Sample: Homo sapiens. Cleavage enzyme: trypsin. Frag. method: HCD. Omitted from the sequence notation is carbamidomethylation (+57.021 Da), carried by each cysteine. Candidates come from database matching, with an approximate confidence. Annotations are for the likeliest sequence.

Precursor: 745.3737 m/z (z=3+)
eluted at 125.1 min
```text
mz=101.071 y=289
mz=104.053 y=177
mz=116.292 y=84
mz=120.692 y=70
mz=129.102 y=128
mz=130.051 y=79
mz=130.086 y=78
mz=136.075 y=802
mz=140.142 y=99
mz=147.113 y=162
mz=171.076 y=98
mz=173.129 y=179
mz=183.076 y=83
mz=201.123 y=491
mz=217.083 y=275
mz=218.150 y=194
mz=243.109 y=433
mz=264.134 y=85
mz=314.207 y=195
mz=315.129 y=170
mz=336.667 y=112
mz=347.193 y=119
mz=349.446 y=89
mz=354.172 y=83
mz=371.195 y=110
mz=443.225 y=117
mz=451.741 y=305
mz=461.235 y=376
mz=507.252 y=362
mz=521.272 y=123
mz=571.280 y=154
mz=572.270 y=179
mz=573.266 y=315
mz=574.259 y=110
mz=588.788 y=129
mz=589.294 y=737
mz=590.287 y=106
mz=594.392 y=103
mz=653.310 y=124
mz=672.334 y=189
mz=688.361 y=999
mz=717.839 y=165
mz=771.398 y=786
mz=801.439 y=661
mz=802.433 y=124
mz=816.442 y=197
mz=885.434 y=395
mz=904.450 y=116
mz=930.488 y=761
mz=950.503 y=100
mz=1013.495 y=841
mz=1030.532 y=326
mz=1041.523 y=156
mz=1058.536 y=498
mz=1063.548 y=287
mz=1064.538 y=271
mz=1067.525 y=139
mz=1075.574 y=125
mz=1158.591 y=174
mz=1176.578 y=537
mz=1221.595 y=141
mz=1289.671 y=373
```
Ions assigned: 147.11 -> y1, 218.15 -> y2, 347.19 -> y3, 461.24 -> y4, 589.29 -> y5, 688.36 -> y6, 801.44 -> y7, 930.49 -> y8, 1058.54 -> y9, 1221.60 -> y10, 217.08 -> b2, 573.27 -> b5, 672.33 -> b6, 336.67 -> b6^2, 771.40 -> b7, 885.43 -> b8, 443.23 -> b8^2, 1013.50 -> b9, 507.25 -> b9^2, 1176.58 -> b10, 588.79 -> b10^2, 129.10 -> y1-H2O, 130.09 -> y1-NH3, 201.12 -> y2-NH3, 571.28 -> y5-H2O, 572.27 -> y5-NH3, 1041.52 -> y9-NH3, 521.27 -> y9-NH3^2, 243.11 -> int NQ, 315.13 -> int NEA, 371.20 -> int QEL, 101.07 -> Imm-Q, 136.08 -> Imm-Y
Ranked matches:
1. TDAERVVNQYQELVQNEAK 99%
Mods: none; From protein: Transcription factor SPT20 homolog (SUPT20H, Q8NEM7); Residues: 400-418; Protein's organism: Homo sapiens